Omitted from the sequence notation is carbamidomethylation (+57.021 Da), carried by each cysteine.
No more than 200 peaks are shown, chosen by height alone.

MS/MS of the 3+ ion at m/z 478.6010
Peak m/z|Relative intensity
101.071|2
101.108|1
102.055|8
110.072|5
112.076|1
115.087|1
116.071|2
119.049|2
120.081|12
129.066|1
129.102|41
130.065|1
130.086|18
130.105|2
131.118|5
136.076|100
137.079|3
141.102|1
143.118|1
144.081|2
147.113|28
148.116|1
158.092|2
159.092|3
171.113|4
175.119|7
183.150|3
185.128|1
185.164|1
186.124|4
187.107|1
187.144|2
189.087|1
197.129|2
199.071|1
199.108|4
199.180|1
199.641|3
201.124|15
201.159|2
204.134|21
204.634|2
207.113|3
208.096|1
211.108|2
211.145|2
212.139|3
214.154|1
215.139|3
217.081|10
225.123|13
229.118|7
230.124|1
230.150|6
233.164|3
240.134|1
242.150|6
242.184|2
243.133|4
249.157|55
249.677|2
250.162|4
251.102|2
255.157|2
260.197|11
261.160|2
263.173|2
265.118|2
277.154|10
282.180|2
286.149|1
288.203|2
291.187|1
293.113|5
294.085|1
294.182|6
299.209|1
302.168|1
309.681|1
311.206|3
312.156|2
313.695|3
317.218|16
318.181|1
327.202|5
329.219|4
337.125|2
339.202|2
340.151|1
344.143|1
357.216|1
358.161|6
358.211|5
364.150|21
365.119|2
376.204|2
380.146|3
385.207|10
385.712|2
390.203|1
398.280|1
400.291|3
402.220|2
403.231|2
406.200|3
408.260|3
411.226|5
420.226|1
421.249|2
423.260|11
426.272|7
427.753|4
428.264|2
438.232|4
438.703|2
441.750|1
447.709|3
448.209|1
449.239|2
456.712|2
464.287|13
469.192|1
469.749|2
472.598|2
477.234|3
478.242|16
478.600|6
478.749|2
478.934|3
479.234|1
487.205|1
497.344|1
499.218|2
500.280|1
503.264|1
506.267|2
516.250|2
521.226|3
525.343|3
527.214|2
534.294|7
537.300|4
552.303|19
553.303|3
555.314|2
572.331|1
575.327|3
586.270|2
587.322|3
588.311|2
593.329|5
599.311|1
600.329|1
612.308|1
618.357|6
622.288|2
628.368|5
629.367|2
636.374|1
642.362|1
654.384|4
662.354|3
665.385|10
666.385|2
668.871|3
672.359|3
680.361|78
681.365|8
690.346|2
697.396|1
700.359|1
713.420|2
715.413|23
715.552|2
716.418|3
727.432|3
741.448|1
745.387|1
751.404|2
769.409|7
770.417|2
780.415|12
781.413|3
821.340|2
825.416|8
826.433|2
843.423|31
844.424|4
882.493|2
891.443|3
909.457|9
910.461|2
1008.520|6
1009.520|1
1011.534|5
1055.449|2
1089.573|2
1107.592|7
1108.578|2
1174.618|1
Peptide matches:
  PTKVVEDIEYLK - secure
Molecular formula: C66H108N14O21
Matched intensity: 39%
Protein match: NADH dehydrogenase [ubiquinone] 1 alpha subcomplex subunit 10, mitochondrial (Ndufa10, Q99LC3)
Species: Mus musculus
Termini: one end was not made by the enzyme
Stretches of unproven order: none
Ion assignments:
101.108: imm K
102.055: imm E
129.102: y1-18
130.086: y1-17
130.105: y1-18 isotope
136.076: imm Y
137.079: imm Y isotope
147.113: y1
148.116: y1 isotope
171.113: a2
199.108: b2
260.197: y2
263.173: b5^2+
299.209: a3
311.206: internal TKV-18
327.202: b3
329.219: internal TKV
340.151: internal EDI-18
344.143: internal VED
358.161: internal EDI
376.204: b7-18^2+
385.207: b7^2+
385.712: b7^2+ isotope
406.200: internal IEY
408.260: b4-18
423.260: y3
426.272: b4
441.750: b8^2+
472.598: prec-18^3+
478.600: prec^3+
478.934: prec^3+ isotope
487.205: internal EDIE
497.344: a5
506.267: b9^2+
521.226: internal DIEY
525.343: b5
534.294: y4-18
552.303: y4
553.303: y4 isotope
636.374: b6-18
654.384: b6
665.385: y5
666.385: y5 isotope
668.871: y11^2+
751.404: b7-18
769.409: b7
770.417: b7 isotope
780.415: y6
781.413: y6 isotope
882.493: b8
891.443: y7-18
909.457: y7
910.461: y7 isotope
1008.520: y8
1009.520: y8 isotope
1011.534: b9
1089.573: y9-18
1107.592: y9

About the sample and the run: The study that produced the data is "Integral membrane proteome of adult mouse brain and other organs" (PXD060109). The sample is from Mus musculus. Label-free quantitative proteomics of integral membrane fractions from brain and other organs of adult wild-type mice, used to compare the abundance of calcium transport systems (PMCA, NCX, SERCA) across tissues. There is one run per tissue. Recorded for this sample: genotype: wild type; material: skeletal muscle; extract: integral membrane fraction (carbonate-extracted); time: adult. enzyme=trypsin.